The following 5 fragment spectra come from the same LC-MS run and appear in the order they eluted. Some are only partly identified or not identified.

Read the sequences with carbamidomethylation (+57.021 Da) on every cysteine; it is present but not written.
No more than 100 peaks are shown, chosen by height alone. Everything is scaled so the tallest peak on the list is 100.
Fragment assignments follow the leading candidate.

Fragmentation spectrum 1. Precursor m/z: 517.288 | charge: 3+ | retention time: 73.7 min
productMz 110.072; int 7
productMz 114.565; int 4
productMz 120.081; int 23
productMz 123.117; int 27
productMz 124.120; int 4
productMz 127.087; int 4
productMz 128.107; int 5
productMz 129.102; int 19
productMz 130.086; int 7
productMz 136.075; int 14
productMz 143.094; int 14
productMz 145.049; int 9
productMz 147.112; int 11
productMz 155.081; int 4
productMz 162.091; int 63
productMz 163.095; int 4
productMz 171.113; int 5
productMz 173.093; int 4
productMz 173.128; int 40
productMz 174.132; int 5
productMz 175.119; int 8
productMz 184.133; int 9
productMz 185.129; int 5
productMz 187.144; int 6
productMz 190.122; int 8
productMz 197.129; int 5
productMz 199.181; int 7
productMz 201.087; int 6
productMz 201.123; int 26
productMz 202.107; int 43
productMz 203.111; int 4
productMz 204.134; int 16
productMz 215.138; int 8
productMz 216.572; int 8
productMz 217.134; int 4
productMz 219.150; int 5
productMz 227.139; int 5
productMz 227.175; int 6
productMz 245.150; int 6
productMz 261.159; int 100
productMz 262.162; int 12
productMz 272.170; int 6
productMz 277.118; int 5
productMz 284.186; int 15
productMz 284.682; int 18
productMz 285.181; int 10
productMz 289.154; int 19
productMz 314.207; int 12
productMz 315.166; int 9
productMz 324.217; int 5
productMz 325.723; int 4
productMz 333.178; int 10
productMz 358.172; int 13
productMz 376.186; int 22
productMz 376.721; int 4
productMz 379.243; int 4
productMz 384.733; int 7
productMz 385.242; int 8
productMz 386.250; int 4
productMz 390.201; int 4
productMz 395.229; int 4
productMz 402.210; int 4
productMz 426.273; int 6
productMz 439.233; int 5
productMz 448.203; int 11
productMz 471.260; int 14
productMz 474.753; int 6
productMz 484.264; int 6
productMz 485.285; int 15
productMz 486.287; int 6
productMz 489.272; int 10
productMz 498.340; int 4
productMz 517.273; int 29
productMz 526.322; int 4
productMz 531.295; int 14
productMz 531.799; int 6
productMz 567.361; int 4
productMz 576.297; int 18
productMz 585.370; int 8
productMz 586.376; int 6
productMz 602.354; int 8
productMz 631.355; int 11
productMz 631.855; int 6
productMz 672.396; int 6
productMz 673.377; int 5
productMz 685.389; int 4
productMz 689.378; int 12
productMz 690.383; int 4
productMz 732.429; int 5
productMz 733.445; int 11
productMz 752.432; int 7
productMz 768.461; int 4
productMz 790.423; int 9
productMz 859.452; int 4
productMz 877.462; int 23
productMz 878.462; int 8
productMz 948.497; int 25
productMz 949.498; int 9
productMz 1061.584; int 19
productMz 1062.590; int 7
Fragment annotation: y1-18 = 129.102, y1-17 = 130.086, imm Y = 136.075, y1 = 147.112, y2 = 204.134, a2 = 261.159, a2 iso1 = 262.162, b2 = 289.154, SIL internal = 314.207, y3-18 = 315.166, y3 = 333.178, b3-18 = 358.172, b3 = 376.186, SILA internal = 385.242, y8^2 = 439.233, y4 = 448.203, b4-18 = 471.260, y9^2 = 474.753, b4 = 489.272, y10^2 = 531.295, y10^2 iso1 = 531.799, y5 = 576.297, b5 = 602.354, y12^2 = 631.355, y12^2 iso1 = 631.855, y6 = 689.378, y6 iso1 = 690.383, y7 = 790.423, y8-18 = 859.452, y8 = 877.462, y8 iso1 = 878.462, y9 = 948.497, y9 iso1 = 949.498, y10 = 1061.584, y10 iso1 = 1062.590
Candidate peptides:
  [+26.0157]-VYSILASTLKDEGK, 85%
  none of these, 15%
Bonds covered: 12 of 13 | Protein's organism: Mus musculus | Order taken from the database: V1-Y2

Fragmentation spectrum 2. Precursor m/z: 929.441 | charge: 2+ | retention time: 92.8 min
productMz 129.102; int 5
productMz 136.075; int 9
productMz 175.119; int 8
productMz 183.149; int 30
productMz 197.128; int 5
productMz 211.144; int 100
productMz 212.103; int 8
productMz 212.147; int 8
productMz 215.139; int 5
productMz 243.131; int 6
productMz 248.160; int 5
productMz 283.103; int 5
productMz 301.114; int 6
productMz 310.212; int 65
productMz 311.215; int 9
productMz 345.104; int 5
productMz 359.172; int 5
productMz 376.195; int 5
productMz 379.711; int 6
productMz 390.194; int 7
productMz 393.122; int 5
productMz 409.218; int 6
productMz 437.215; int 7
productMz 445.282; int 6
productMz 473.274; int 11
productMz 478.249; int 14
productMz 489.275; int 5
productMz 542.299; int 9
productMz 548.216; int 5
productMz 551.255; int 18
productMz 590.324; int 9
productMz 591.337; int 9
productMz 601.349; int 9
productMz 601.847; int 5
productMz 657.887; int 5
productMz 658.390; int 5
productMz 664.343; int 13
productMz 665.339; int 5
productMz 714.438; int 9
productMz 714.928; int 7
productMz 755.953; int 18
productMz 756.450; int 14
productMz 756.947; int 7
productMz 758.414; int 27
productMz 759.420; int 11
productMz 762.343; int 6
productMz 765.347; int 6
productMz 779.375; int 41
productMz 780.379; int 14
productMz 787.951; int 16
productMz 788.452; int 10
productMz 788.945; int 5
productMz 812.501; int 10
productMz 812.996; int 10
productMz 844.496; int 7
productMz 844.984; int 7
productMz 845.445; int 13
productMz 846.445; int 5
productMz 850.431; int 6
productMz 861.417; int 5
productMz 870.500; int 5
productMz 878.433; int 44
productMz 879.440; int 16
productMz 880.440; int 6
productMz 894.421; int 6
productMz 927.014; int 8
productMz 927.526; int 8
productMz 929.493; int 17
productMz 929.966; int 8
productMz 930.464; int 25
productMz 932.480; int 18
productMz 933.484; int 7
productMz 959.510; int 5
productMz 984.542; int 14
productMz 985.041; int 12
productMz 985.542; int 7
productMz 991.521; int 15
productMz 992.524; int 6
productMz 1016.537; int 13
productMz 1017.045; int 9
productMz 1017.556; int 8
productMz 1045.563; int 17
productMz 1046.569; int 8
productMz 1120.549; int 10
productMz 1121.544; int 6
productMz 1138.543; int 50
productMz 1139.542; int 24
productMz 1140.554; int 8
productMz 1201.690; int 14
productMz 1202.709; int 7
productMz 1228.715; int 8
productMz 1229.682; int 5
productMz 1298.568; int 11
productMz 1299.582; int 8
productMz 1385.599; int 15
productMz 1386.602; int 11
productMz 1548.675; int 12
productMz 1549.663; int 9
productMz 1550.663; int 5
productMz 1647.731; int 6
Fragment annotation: y1-18 = 129.102, imm Y = 136.075, a2 = 183.149, b2 = 211.144, b2 iso1 = 212.147, y2 = 248.160, b3 = 310.212, b3 iso1 = 311.215, a4 = 445.282, b4 = 473.274, y4 = 478.249, b5-18 = 542.299, PFDGM internal = 548.216, y5 = 591.337, y8 = 894.421, y10 = 1138.543, y10 iso1 = 1139.542, y10 iso2 = 1140.554, y11 = 1298.568, y11 iso1 = 1299.582, y12 = 1385.599, y12 iso1 = 1386.602, y13 = 1548.675, y14 = 1647.731
Candidate peptides:
  [+26.0157]-IAVYSCPFDGMITETK, 85%
  none of these, 15%
Bonds covered: 9 of 15 | Order taken from the database: I1-A2, P7-F8, D9-M11, T13-E14, T15-K16

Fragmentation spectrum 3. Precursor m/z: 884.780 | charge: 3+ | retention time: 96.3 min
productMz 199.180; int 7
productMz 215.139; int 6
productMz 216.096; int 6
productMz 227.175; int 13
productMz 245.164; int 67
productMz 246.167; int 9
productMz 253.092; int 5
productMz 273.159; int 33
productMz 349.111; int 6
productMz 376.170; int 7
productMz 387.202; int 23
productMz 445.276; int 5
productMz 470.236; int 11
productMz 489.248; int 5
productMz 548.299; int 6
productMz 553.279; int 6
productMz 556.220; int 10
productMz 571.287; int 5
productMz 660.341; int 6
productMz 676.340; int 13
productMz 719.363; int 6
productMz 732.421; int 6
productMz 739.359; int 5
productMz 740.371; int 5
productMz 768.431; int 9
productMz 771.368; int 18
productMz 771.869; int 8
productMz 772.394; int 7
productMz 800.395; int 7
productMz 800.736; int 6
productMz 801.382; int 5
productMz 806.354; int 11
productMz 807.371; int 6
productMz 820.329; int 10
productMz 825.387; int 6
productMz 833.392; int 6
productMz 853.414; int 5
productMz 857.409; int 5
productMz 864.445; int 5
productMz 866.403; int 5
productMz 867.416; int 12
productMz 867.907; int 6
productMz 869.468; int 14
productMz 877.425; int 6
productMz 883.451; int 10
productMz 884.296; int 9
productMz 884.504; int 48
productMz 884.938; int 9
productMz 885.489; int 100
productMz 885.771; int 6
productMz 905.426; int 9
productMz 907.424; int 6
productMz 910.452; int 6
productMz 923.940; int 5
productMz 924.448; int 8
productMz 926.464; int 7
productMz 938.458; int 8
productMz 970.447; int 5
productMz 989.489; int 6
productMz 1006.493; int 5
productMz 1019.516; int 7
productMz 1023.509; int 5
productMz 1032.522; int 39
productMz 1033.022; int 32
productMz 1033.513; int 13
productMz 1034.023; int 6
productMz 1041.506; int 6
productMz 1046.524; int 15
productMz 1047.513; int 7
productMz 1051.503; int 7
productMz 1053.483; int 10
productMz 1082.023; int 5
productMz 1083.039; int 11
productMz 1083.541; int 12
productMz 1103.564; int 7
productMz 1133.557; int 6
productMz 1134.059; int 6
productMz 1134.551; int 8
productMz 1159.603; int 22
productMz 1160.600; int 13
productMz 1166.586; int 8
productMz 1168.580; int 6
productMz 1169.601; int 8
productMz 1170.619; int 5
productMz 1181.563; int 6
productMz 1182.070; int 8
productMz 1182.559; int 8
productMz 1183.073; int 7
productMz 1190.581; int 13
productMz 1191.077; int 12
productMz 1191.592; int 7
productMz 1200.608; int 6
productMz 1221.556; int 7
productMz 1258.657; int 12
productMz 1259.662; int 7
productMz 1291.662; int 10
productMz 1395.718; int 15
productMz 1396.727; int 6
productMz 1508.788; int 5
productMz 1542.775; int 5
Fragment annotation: a2 = 245.164, a2 iso1 = 246.167, b2 = 273.159, b3 = 387.202, y4 = 445.276, b4-18 = 470.236, PDDLD internal = 556.220, b5-18 = 571.287, y7 = 768.431, b7 = 801.382, y16^2 = 926.464, y18-18^2 = 1023.509, y18^2 = 1032.522, y18^2 iso1 = 1033.022, y9 = 1046.524, y19^2 = 1083.039, y19^2 iso1 = 1083.541, y20^2 = 1133.557, y20^2 iso1 = 1134.059, y10 = 1159.603, y10 iso1 = 1160.600, y21-18^2 = 1181.563, y21-18^2 iso1 = 1182.070, y21^2 = 1190.581, y21^2 iso1 = 1191.077, y11 = 1258.657, y11 iso1 = 1259.662, y12 = 1395.718, y12 iso1 = 1396.727, y13 = 1508.788
Candidate peptides:
  [+26.0157]-VFNTTPDDLDLHVIYDVSHNIAK, 75%
  none of these, 25%

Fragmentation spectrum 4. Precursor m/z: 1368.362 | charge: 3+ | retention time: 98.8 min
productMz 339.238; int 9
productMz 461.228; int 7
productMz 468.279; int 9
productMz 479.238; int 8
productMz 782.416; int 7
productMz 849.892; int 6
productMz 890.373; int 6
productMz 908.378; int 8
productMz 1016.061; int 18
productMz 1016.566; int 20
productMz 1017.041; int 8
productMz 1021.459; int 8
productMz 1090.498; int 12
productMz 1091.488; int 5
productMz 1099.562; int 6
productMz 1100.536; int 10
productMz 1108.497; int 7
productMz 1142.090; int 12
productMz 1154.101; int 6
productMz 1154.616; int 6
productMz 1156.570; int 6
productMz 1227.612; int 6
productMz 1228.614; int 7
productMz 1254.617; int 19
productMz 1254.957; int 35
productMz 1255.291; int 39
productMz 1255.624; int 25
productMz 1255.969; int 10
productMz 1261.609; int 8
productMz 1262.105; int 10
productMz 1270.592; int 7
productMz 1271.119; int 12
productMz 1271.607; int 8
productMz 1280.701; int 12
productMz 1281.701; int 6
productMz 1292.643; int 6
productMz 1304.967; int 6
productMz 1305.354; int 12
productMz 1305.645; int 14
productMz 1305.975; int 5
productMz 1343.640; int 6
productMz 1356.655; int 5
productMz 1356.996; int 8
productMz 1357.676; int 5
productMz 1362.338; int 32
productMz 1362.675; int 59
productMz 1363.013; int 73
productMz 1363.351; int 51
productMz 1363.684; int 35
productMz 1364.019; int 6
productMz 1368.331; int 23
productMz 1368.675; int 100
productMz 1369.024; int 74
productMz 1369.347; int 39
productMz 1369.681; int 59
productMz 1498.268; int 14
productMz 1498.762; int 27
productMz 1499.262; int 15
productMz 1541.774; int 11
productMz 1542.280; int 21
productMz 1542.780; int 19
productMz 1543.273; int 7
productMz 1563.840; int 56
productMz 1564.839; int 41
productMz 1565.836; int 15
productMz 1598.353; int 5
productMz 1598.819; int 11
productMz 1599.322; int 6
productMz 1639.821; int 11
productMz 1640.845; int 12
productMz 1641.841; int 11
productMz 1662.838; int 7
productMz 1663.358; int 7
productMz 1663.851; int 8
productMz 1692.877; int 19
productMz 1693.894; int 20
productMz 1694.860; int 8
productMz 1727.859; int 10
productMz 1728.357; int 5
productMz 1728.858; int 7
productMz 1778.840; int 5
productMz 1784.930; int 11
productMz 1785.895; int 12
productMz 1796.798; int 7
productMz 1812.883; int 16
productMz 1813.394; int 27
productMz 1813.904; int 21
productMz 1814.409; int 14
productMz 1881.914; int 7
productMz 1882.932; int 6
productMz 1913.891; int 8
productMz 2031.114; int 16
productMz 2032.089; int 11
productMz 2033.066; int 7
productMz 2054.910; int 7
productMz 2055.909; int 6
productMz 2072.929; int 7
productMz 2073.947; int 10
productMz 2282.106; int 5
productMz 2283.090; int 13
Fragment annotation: b3-18 = 461.228, EPLK internal = 468.279, b3 = 479.238, y15^2 = 782.416, b7-18 = 890.373, b7 = 908.378, y19^2 = 1016.061, y19^2 iso1 = 1016.566, b8 = 1021.459, b9-18 = 1090.498, b9-17 = 1091.488, b9 = 1108.497, y21^2 = 1154.101, y34^3 = 1254.617, y34^3 iso1 = 1254.957, y34^3 iso2 = 1255.291, y34^3 iso3 = 1255.624, b21-18^2 = 1261.609, b21-18^2 iso1 = 1262.105, b21^2 = 1270.592, y12 = 1280.701, y12 iso1 = 1281.701, precursor-18^3 = 1362.338, precursor-18^3 iso1 = 1362.675, precursor-18^3 iso2 = 1363.013, precursor-18^3 iso3 = 1363.351, y27^2 = 1498.268, y27^2 iso1 = 1498.762, y27^2 iso2 = 1499.262, y28^2 = 1541.774, y28^2 iso1 = 1542.280, y28^2 iso2 = 1542.780, y28^2 iso3 = 1543.273, y15 = 1563.840, y15 iso1 = 1564.839, y15 iso2 = 1565.836, y29^2 = 1598.353, y30^2 = 1662.838, y16 = 1692.877, y16 iso1 = 1693.894, b15-18 = 1778.840, b15 = 1796.798, y33^2 = 1812.883, y33^2 iso1 = 1813.394, y33^2 iso2 = 1813.904, y33^2 iso3 = 1814.409, y19 = 2031.114, b17-18 = 2054.910, b17-18 iso1 = 2055.909, b17 = 2072.929, b17 iso1 = 2073.947, b19 = 2283.090
Candidate peptides:
  [+42.0106]-WLHGNEELSPESYLVFEPLKEPGEGATTYLVTSVLR, 30%
  none of these, 70%

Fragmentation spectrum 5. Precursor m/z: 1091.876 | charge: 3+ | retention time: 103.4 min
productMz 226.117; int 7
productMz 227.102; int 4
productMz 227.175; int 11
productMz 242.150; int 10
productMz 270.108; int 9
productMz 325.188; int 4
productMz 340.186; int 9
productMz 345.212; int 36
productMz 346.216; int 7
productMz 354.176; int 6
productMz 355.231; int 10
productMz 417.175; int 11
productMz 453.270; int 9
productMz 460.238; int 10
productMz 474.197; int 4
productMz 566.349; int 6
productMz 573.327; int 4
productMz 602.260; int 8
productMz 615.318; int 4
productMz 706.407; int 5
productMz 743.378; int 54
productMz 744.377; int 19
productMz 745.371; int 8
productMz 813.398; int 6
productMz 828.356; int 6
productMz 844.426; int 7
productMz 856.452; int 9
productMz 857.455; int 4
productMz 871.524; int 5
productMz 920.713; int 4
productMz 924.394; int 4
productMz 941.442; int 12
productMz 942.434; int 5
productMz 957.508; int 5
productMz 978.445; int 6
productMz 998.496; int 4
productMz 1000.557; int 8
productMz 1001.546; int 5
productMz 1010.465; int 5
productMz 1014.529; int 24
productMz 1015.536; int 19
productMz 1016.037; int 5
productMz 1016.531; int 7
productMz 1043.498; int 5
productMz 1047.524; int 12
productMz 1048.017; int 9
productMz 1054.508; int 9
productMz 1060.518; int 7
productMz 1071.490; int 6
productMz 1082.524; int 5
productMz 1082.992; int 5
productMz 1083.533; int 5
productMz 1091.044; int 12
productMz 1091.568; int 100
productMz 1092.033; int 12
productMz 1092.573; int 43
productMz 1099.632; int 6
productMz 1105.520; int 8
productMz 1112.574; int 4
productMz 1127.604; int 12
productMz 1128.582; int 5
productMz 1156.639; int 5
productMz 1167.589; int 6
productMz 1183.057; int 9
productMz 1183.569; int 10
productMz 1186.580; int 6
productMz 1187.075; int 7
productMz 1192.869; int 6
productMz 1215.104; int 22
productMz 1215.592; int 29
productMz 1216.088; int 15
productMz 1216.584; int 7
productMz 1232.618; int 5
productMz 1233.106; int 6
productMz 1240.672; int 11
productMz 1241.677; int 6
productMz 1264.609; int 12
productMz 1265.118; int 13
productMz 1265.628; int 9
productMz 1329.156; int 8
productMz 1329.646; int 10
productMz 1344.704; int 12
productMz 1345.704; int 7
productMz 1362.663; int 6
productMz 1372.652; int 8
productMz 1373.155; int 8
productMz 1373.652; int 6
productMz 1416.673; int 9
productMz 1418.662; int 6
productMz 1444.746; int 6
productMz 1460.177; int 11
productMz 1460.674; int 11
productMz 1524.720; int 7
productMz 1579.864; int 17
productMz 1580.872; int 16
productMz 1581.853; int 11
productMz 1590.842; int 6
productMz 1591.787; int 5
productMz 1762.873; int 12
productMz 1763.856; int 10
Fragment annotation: b2 = 227.175, y3 = 345.212, y3 iso1 = 346.216, b3 = 355.231, y4 = 460.238, NMVE internal = 474.197, y5 = 573.327, b7 = 745.371, b8 = 844.426, y8 = 871.524, y9 = 1000.557, y19-64^2 = 1015.536, y19-64^2 iso1 = 1016.037, y19-64^2 iso2 = 1016.531, y19^2 = 1047.524, y19^2 iso1 = 1048.017, y10 = 1099.632, y21^2 = 1186.580, y21^2 iso1 = 1187.075, y22^2 = 1215.104, y23-64^2 = 1232.618, y23^2 = 1264.609, y23^2 iso1 = 1265.118, y23^2 iso2 = 1265.628, y24^2 = 1329.156, y12 = 1344.704, y12 iso1 = 1345.704, y25^2 = 1372.652, y25^2 iso1 = 1373.155, y25^2 iso2 = 1373.652, y14 = 1590.842, y16 = 1762.873
Candidate peptides:
  ILQSSSEVGYDAM[+15.9949]LGDFVNMVEKGIIDPTK isolated at M+1, 98%
Bonds covered: 17 of 29 | Protein's organism: Mus musculus | Order taken from the database: Y10-D11, A12-L14, G15-D16, F17-V18, N19-M20, K23-I25, P28-K30

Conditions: Sample origin: Mus musculus. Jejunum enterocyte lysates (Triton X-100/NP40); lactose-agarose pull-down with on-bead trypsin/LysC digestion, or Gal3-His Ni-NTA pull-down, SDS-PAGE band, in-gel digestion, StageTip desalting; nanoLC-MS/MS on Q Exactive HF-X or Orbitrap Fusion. The sample: strain: C57BL/6; material: jejunum enterocytes. For digestion, trypsin was used. Which fragmentation method? HCD.